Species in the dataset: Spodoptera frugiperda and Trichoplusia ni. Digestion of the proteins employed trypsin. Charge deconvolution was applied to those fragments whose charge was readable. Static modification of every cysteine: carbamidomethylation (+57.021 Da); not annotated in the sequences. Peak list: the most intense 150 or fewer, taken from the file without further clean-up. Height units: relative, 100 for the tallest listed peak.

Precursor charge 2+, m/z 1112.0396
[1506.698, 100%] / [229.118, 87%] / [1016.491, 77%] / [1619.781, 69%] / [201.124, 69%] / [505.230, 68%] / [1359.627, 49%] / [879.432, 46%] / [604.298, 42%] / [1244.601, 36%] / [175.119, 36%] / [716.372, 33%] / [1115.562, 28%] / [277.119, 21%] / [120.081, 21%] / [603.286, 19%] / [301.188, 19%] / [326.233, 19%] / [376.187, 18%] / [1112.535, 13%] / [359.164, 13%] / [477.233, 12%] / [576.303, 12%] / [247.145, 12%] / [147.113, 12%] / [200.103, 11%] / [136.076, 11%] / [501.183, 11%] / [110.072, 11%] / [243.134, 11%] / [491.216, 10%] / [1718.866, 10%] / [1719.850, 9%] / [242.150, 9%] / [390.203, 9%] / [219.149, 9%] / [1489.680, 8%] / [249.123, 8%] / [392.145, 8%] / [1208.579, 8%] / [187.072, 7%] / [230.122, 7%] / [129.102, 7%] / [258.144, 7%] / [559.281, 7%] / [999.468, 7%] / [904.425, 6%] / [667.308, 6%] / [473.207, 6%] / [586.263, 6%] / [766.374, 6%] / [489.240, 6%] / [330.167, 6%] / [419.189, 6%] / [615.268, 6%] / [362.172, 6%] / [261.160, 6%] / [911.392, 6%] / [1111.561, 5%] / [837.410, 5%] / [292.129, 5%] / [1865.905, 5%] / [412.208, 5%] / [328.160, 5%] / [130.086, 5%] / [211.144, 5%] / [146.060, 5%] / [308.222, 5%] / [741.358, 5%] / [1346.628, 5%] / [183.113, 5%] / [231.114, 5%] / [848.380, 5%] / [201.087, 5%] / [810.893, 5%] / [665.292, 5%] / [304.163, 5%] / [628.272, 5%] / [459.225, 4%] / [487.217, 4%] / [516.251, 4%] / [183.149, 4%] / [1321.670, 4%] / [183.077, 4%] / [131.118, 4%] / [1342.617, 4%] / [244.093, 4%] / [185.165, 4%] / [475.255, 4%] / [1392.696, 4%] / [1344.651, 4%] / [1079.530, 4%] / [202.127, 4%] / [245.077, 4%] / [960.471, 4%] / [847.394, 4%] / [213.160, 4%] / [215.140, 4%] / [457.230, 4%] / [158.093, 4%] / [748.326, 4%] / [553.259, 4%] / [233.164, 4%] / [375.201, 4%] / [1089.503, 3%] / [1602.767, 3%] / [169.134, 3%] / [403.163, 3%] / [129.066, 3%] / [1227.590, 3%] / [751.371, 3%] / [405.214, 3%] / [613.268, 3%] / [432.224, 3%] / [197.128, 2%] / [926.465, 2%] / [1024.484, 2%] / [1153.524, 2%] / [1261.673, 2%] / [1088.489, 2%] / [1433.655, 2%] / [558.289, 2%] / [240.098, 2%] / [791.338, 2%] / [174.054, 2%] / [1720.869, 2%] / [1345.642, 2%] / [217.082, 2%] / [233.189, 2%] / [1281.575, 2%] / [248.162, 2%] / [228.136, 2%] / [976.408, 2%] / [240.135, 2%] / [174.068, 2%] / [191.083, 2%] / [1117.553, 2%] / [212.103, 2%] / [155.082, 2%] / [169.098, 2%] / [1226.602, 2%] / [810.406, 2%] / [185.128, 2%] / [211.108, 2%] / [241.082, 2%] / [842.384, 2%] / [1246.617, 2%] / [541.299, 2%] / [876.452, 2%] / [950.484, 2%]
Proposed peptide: DLEFVIFDEVHYINNAER [99%]
Mass error: +0.1 ppm | Matched intensity: 72% | Cleavages seen: 16 of 17 | Precursor neutral mass: 2222.065 Da
Peak assignments:
1506.698,y12
229.118,b2
1016.491,y8
1619.781,y13
201.124,a2
505.230,b4
1359.627,y11
879.432,y7
604.298,b5
1244.601,y10
175.119,y1
716.372,y6
1115.562,y9
277.119,EF internal
120.081,immonium F
603.286,y5
376.187,EFV internal
477.233,a4
576.303,a5
247.145,FV internal
136.076,immonium Y
110.072,immonium H
243.134,LE internal
491.216,FDEV internal
1718.866,y14
390.203,LEF internal
219.149,FV-CO internal
249.123,EF-CO internal
392.145,FDE internal
230.122,b2 iso1
999.468,y8-NH3
586.263,y5-NH3
489.240,y4
330.167,a3
261.160,IF internal
1865.905,y15
201.087,AE internal
810.893,b13^2+
304.163,y2
487.217,b4-H2O
183.077,AE-H2O internal
1342.617,y11-NH3
185.165,VI-CO internal
475.255,VIFD internal
1344.651,b11
202.127,a2 iso1
245.077,DE internal
960.471,b16^2+
213.160,VI internal
215.140,LE-CO internal
158.093,y1-NH3
233.164,IF-CO internal
375.201,y3
1602.767,b13-H2O
1227.590,y10-NH3
558.289,y9^2+
217.082,DE-CO internal
228.136,IN internal
1226.602,y10-H2O
211.108,b2-H2O